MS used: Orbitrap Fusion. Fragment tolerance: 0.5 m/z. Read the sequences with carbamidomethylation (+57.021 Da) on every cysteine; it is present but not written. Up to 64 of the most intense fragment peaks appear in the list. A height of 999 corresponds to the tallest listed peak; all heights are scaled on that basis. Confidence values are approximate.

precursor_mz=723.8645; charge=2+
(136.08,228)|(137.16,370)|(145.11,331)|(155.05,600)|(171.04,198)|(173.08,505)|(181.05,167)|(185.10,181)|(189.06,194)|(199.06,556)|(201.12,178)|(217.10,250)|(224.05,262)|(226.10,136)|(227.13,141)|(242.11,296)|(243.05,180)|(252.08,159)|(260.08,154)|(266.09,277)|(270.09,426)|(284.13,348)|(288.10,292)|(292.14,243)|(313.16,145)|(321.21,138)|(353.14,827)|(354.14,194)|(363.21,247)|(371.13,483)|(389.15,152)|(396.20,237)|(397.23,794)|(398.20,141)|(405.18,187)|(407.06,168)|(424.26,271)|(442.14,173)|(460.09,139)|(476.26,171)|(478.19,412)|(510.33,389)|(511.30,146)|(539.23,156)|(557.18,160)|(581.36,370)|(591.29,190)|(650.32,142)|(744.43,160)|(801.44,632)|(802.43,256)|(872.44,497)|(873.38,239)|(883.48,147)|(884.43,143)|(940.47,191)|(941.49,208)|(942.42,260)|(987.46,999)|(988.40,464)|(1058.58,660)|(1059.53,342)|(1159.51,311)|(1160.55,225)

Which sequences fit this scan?
ESATADAGYAILEK[+8.0142] - firm

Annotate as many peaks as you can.
y1 +K[+8.0142] at 155.05, y2 +E at 284.13, y3 +L at 397.23, y4 +I at 510.33, y5 +A at 581.36, y6 +Y at 744.43, y7 +G at 801.44, y8 +A at 872.44, y9 +D at 987.46, y10 +A at 1058.58, y11 +T at 1159.51, b2 +ES at 217.10, b3 +A at 288.10, b4 +T at 389.15, b5 +A at 460.09, y1-H2O at 137.16, y2-H2O at 266.09, b2-H2O at 199.06, b3-H2O at 270.09, b4-H2O at 371.13, b5-H2O at 442.14, b6-H2O at 557.18, a2 at 189.06, a3 at 260.08, immonium Y at 136.08, y3 iso1 at 398.20, y4 iso1 at 511.30, y7 iso1 at 802.43, y8 iso1 at 873.38, y9 iso1 at 988.40, y10 iso1 at 1059.53, y11 iso1 at 1160.55